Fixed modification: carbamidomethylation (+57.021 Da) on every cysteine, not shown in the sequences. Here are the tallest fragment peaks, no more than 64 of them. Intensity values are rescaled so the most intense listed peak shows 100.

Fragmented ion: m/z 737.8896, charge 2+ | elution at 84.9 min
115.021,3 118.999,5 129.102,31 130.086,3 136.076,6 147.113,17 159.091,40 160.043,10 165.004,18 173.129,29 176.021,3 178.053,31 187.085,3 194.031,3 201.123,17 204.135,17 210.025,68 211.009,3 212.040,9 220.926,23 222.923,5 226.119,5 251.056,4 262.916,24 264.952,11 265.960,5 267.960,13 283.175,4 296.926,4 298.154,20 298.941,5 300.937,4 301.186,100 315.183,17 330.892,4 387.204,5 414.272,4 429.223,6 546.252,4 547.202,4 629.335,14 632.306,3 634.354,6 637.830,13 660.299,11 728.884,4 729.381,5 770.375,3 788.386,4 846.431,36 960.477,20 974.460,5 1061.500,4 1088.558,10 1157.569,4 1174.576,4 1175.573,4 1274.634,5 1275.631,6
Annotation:
- 147.113: y1
- 204.135: y2
- 301.186: y3
- 414.272: y4
- 634.354: y6
- 846.431: y8
- 960.477: y9
- 1088.558: y10
- 1274.634: y11
- 637.830: y11^2
- 201.123: b2
- 387.204: b3
- 629.335: b5
- 1061.500: b9
- 1174.576: b10
- 129.102: y1-H2O
- 130.086: y1-NH3
- 283.175: y3-H2O
- 1157.569: b10-NH3
- 173.129: a2
- 728.884: p-H2O^2
- 729.381: p-NH3^2
- 315.183: int WK
- 429.223: int WKN
- 546.252: int PDGYL
- 136.076: imm. Y
- 159.091: imm. W
- 1175.573: b10 isotope
- 1275.631: y11 isotope
Potential peptides:
1. TVWKNPDGYLPGK - confident
Molecular formula: C69H103N17O19
Calculated mass: 1473.7616 Da
Error: +2.1 ppm
Share of listed intensity explained: 58%
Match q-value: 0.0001
Precursor neutral mass: 1473.765 Da

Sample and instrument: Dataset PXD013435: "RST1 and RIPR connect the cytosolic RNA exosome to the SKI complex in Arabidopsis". The sample was prepared from Arabidopsis thaliana. Conditions of this sample: strain: Col-0; material: flower buds. Enzyme used for proteolysis: trypsin. Mass spectrometer: Q Exactive.